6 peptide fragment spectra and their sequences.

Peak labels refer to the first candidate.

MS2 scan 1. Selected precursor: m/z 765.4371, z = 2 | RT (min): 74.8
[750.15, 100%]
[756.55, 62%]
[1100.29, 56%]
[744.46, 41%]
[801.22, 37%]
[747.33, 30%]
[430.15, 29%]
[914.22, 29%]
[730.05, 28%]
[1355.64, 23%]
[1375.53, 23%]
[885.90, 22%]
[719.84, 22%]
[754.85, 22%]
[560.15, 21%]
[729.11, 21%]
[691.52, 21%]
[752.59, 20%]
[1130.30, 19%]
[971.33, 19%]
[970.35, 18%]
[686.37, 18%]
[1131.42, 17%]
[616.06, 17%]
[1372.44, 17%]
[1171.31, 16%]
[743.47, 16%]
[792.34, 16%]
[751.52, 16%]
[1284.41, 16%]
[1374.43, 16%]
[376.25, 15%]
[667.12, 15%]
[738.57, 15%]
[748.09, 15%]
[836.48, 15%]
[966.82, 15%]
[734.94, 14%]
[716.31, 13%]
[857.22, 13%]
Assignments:
  756.55 p-H2O²⁺
  1100.29 b8
  801.22 b5
  430.15 y4
  914.22 b6
  1355.64 b11
  560.15 b3
  729.11 y7
  1130.30 y10
  971.33 b7
  970.35 y9
  1131.42 y10 iso1
  616.06 y6
  1171.31 b9
  1284.41 b10
  857.22 y8
Candidate sequences:
1) (tmt)-GLC(cam)LQLGEALAR, probability 99%
Stretches of unproven order: G1-L2

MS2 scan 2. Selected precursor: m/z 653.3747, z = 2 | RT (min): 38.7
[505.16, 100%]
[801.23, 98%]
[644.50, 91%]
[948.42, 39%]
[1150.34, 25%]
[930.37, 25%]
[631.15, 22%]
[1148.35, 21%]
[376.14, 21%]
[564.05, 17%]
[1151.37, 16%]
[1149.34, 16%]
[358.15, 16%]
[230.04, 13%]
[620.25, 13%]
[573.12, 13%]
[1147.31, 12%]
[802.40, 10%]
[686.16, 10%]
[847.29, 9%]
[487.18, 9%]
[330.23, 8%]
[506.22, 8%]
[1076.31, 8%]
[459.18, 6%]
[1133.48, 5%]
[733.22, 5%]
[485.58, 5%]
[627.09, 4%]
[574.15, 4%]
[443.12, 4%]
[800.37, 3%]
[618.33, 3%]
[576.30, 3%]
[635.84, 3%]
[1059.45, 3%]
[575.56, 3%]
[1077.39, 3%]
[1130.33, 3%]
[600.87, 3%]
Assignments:
  505.16 y2
  801.23 b5
  644.50 p-H2O²⁺
  948.42 y6
  930.37 b6
  376.14 y1
  358.15 b1
  620.25 y3
  573.12 b3
  802.40 b5 iso1
  686.16 b4
  847.29 y5
  487.18 y2-H2O
  330.23 a1
  506.22 y2 iso1
  459.18 b2
  733.22 y4
  574.15 b3 iso1
Candidate sequences:
1) (tmt)-QTNLDEK(tmt), probability 99%
Stretches of unproven order: none

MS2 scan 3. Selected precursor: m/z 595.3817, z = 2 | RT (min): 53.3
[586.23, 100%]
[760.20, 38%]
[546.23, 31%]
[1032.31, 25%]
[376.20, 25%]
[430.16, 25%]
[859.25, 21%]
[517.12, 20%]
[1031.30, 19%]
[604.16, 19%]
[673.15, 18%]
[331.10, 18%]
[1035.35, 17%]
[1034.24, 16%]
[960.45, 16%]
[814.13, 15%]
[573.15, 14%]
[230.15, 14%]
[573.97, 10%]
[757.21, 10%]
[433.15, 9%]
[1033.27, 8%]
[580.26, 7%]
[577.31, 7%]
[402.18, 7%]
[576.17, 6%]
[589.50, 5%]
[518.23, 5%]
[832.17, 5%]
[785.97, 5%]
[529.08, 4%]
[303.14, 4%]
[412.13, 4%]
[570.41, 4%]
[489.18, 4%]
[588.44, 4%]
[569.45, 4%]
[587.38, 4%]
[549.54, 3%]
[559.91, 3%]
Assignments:
  760.20 y5
  376.20 y1
  430.16 b2
  859.25 y6
  517.12 b3
  604.16 b4
  673.15 y4
  331.10 b1
  814.13 b6
  402.18 a2
  576.17 a4
  518.23 b3 iso1
  303.14 a1
  412.13 b2-H2O
Candidate sequences:
1) (tmt)-TVSSPIK(tmt), probability 85%
2) (tmt)-TVSSPLK(tmt), probability 15%
The sequence fits with Ile and with Leu.
Stretches of unproven order: P5-I6

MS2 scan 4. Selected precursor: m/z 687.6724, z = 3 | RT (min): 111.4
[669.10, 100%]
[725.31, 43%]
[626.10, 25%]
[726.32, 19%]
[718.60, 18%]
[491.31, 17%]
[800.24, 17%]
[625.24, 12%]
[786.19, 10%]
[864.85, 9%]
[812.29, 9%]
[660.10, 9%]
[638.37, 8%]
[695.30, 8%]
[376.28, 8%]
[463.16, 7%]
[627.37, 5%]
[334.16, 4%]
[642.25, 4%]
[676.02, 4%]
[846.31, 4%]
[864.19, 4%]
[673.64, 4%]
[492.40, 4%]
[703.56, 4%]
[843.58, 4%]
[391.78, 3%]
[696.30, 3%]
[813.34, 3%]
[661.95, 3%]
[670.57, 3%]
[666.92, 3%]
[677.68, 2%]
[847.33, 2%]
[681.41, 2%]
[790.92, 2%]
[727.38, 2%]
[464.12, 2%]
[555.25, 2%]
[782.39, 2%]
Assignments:
  669.10 y10²⁺
  725.31 b6
  626.10 b5
  726.32 b6 iso1
  718.60 y11²⁺
  491.31 y2
  800.24 y12²⁺
  625.24 y9²⁺
  786.19 b14²⁺
  864.85 y13²⁺
  812.29 b7
  638.37 y3
  695.30 y4
  376.28 y1
  463.16 b4
  334.16 b3
  492.40 y2 iso1
  696.30 y4 iso1
  813.34 b7 iso1
  464.12 b4 iso1
  782.39 y5
Candidate sequences:
1) (ac)-AGYEYVSPEQLSGFDK(tmt), probability 99%
Stretches of unproven order: A1-Y3, P8-L11

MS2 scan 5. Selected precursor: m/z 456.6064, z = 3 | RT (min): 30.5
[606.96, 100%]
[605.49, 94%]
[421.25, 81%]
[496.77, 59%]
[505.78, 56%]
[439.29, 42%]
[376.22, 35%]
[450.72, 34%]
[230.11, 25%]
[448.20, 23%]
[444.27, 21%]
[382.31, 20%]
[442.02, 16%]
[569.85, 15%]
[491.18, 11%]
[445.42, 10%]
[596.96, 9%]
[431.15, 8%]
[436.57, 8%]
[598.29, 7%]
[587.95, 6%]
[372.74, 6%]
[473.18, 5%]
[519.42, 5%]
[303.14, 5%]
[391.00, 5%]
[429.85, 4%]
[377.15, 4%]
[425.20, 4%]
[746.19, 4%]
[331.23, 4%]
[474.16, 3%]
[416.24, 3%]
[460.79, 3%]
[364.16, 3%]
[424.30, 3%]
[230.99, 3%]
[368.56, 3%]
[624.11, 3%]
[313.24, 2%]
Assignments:
  605.49 y3
  496.77 b6²⁺
  439.29 b5²⁺
  376.22 y1
  450.72 p-H2O³⁺
  444.27 b2
  382.31 b4²⁺
  491.18 y2
  473.18 y2-H2O
  519.42 y6²⁺
  377.15 y1 iso1
  331.23 b1
  416.24 a2
Candidate sequences:
1) (tmt)-TIYRNDK(tmt), probability 99%
Stretches of unproven order: Y3-R4

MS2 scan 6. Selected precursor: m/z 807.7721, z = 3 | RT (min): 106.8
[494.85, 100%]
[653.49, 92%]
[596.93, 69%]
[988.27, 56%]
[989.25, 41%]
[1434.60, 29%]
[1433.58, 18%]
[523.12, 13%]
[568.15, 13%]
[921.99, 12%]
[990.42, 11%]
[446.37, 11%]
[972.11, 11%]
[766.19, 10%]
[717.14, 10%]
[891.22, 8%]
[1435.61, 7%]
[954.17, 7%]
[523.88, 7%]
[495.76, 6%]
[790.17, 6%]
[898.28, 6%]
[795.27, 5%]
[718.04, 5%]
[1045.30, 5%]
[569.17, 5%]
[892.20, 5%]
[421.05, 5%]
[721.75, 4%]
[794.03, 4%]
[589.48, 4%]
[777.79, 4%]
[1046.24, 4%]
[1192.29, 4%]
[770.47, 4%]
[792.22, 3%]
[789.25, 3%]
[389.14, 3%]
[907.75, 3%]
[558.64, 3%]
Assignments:
  494.85 y10²⁺
  653.49 b9²⁺
  596.93 b8²⁺
  988.27 y10
  989.25 y10 iso1
  1433.58 b10
  523.12 b7²⁺
  568.15 y6
  446.37 y9²⁺
  766.19 b11²⁺
  717.14 b10²⁺
  891.22 y9
  898.28 b6
  1045.30 b7
  569.17 y6 iso1
  892.20 y9 iso1
  1046.24 b7 iso1
  558.64 y11²⁺
Candidate sequences:
1) (tmt)-EPSLLEFFLQPPPEPGAAPR, probability 90%
Stretches of unproven order: E1-E6, P12-E14, P15-R20

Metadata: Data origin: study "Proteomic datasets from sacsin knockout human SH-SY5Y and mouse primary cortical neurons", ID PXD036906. Sampled organism(s): Mus musculus. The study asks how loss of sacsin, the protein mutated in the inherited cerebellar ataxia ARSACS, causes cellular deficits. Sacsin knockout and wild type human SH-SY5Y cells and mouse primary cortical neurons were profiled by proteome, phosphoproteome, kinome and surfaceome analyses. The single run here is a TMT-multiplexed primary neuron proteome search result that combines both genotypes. Proteolytic enzyme: trypsin. Dissociation method: CID. The fragment scans are low resolution (about ±0.5 m/z).